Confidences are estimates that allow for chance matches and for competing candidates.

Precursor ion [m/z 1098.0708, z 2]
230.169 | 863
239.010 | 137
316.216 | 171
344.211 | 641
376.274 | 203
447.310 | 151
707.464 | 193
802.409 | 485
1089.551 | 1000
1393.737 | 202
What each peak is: y1 = 376.274, y2 = 447.310, y4 = 707.464, b1 = 344.211, b5 = 802.409, a1 = 316.216, precursor-NH3^2 = 1089.551, tag ion = 230.169
Interpretation: (tmt)-NLTEDNSQNQDFIAK(tmt)
Reliability: 90%
Also possible: none
Elemental formula: C88[13C]8H153N23[15N]2O33
Precursor mass error: -0.1 ppm
Cleavages seen: 5 of 14
From protein: Ataxin-10 (Atxn10, Q9ER24)
Location: 424-438
Organism: Rattus norvegicus
Precursor neutral mass: 2194.127 Da

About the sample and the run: Species listed for the study: Mus musculus and Rattus norvegicus. Protein digestion was performed with trypsin. Run on Q Exactive HF.